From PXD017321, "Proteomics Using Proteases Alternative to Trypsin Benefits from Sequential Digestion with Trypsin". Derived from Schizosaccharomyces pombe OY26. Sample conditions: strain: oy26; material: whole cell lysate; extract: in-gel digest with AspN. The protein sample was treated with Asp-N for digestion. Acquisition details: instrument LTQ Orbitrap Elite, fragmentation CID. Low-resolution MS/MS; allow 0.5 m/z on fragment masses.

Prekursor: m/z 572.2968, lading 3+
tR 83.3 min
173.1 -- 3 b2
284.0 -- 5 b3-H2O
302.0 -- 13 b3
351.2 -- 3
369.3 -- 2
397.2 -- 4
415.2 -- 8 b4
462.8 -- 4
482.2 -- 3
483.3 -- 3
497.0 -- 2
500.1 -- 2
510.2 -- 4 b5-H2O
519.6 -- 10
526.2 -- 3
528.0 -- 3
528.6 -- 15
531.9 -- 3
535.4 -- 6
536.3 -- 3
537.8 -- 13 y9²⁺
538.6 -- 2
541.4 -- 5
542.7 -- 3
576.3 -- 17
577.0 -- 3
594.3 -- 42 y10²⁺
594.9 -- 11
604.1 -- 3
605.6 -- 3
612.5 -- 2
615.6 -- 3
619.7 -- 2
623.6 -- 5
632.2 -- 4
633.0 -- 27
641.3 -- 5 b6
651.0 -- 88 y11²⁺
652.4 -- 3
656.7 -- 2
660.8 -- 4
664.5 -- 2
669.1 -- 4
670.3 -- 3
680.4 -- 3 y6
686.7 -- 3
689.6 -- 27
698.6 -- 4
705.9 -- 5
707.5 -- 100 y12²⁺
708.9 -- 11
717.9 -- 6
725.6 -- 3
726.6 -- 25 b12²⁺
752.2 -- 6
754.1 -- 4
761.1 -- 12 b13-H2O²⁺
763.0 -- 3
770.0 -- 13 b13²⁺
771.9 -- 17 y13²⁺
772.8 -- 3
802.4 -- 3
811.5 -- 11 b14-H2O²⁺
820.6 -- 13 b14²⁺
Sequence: DGELLIEQHRFLSTG
Conf.: firm, 99%
Elemental formula: C75H119N21O25
Calculated mass: 1713.8686 Da
Mass error: -0.0 ppm
Matched intensity: 60%
Organism: Schizosaccharomyces pombe
Residues whose order the peaks leave open: D1-G2, E7-H9, R10-L12